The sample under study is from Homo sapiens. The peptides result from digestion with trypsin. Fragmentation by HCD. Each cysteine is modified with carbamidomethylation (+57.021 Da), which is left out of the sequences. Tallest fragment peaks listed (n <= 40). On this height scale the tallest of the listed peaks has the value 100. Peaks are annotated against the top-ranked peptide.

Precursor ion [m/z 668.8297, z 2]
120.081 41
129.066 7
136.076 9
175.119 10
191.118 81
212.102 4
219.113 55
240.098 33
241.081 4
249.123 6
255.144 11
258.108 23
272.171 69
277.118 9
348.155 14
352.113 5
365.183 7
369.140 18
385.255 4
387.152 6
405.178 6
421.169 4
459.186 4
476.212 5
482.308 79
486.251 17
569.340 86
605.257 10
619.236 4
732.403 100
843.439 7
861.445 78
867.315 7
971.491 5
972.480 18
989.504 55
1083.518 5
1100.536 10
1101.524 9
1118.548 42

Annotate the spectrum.
m/z 120.081: Imm-F
m/z 136.076: Imm-Y
m/z 175.119: y1
m/z 191.118: a2
m/z 219.113: b2
m/z 240.098: internal-EQ-18
m/z 249.123: internal-FE-28
m/z 255.144: y2-17
m/z 258.108: internal-EQ
m/z 272.171: y2
m/z 277.118: internal-FE
m/z 348.155: b3
m/z 369.140: internal-EQQ[+0.9840]-18
m/z 385.255: y3
m/z 387.152: internal-EQQ[+0.9840]
m/z 405.178: internal-FEQ
m/z 421.169: internal-QQ[+0.9840]Y
m/z 459.186: b4-17
m/z 476.212: b4
m/z 482.308: y4
m/z 486.251: y8-18^2+
m/z 569.340: y5
m/z 605.257: b5
m/z 732.403: y6
m/z 843.439: y7-18
m/z 861.445: y7
m/z 971.491: y8-18
m/z 972.480: y8-17
m/z 989.504: y8
m/z 1100.536: y9-18
m/z 1101.524: y9-17
m/z 1118.548: y9

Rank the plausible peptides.
- AFEQQ[+0.9840]YSPIPR [high]

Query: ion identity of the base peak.
The peak at m/z 732.403 comes from y6, that is, the last 6 residues (YSPIPR), charge 1+.

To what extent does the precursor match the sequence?
Compared with the calculated m/z (668.8302), the error amounts to -0.8 ppm.

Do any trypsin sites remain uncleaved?
There are none.